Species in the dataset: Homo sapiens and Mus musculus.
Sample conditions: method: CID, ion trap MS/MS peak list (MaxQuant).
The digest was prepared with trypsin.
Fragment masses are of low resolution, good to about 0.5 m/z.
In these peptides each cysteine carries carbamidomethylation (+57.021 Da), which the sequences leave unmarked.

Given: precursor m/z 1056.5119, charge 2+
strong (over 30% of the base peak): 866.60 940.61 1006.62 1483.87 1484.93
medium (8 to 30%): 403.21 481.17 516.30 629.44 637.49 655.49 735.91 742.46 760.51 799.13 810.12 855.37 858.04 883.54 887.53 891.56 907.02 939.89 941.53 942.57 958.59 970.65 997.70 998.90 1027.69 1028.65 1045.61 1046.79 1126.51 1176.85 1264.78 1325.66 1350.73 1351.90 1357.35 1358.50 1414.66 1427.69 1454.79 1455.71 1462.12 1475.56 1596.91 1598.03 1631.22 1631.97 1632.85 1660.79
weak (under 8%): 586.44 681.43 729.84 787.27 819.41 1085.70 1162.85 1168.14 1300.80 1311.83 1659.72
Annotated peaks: y6+ at 637.49, y8+ +M(+15.99)V at 883.54, y9+ +S at 970.65, y10+ +G at 1027.69, y14+ at 1483.87, y14++ at 742.46, y15+ +L at 1596.91, y15++ at 799.13, b3+ +(+43.01)-DMI at 403.21, b4+ +I at 516.30, b5+ +L at 629.44, b9+ at 1085.70, b15+ at 1631.97, y8-NH3+ at 866.60, a8+ at 958.59, y14+ isotope at 1484.93, b15+ isotope at 1632.85
Matches:
* (+43.01)-DMIILPEMVGSM(+15.99)VGVYNGK (probable, 85%)
* something unlisted (unlikely, 15%)
Precursor neutral mass: 2111.009 Da